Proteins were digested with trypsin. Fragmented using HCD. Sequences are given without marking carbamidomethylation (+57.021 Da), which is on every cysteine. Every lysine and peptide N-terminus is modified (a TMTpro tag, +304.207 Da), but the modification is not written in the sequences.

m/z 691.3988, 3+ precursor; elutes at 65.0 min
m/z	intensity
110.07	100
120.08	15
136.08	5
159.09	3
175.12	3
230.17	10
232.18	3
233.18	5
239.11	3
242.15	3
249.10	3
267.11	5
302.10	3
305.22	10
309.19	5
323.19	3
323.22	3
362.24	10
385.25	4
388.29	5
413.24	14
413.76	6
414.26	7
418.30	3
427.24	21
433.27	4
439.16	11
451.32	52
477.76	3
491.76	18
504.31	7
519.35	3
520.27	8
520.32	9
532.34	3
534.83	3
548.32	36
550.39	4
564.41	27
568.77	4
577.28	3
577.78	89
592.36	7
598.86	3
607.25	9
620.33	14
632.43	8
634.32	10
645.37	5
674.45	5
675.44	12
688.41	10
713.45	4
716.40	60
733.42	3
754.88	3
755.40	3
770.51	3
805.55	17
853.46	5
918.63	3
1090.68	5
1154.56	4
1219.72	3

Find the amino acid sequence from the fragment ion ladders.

The neutral mass is 2071.175 Da for the 3+ precursor at m/z 691.3988.

The y ladder begins at 19.018 (water plus a proton) and is read from the C-terminus:
y1 451.32: +432.30 = K(+304.21)
y2 564.41: +113.09 = L/I
y4 805.55: +241.14 = a gap that could be L/I + Q
y5 918.63: +113.08 = L/I
y7 1090.68: +172.05 = a gap that could be D + G
y8 1219.72: +129.04 = E
Beyond the last y ion, up to the whole peptide (MH+): 852.46 = unidentified residues

b series, read from the N-terminus, starting from a proton (1.007):
b1 362.24: +361.23 = G with the terminal +304.21
b2 548.32: +186.08 = W
b3 645.37: +97.05 = P
b4 716.40: +71.03 = A
b5 853.46: +137.06 = H
b(n) 1154.56: +301.10 = a gap that could be D + W

Sequence with mass gaps: GWPAHE<gap 172.05>L<gap 241.14>LK. I and L are not distinguished.

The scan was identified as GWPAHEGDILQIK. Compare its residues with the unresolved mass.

172.05 = GD (calculated 172.048)
241.14 = LQ (calculated 241.143)
The whole peptide comes to 2071.171 Da, against 2071.175 measured.

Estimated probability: 0.99
Marked peaks: y1 = 451.32, y2 = 564.41, y4 = 805.55, y5 = 918.63, y7 = 1090.68, y8 = 1219.72, b1 = 362.24, b2 = 548.32, b3 = 645.37, b4 = 716.40, b5 = 853.46, b5++ = 427.24, b6++ = 491.76, b7++ = 520.27, b8 = 1154.56, b8++ = 577.78, b9++ = 634.32, y3-H2O = 674.45, y3-NH3 = 675.44, b8-H2O++ = 568.77, a2 = 520.32, a4 = 688.41, internal-HE-CO = 239.11, internal-LQ = 242.15, internal-HE-H2O = 249.10, internal-HE = 267.11, internal-EGD = 302.10, internal-HEGD = 439.16, internal-PAHEGD = 607.25, imm(H) = 110.07, imm(W) = 159.09, intact tag = 305.22